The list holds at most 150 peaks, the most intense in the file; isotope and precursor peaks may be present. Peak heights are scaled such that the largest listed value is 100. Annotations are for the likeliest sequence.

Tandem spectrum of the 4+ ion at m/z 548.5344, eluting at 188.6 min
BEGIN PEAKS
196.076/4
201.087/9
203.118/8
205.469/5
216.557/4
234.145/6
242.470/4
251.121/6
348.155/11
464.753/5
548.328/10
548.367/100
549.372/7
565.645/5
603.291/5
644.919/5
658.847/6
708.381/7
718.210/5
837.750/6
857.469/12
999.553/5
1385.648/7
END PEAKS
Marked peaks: 234.145 is y2 | 603.291 is y5 | 658.847 is y11^2 | 708.381 is y12^2 | 201.087 is b2 | 348.155 is b3
Possible identities:
  AEFMPSLVETLKEIMTHSK [90%]
Modified residues: none; Elemental formula: C97H159N23O30S2; Theoretical neutral mass: 2190.1065 Da; Intensity explained: 18%; Bond coverage: 6 of 18; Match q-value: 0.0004; Source protein: Heterodisulfide reductase, putative (CT0868, Q8KE24); Location: 194-212

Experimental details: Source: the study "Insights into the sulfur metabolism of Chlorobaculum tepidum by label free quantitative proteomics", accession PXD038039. The sample comes from Chlorobaculum tepidum TLS. Sample details: material: whole cell lysate; time: 40 hours post incubation. Protein digestion was performed with trypsin. The fragmentation method was HCD.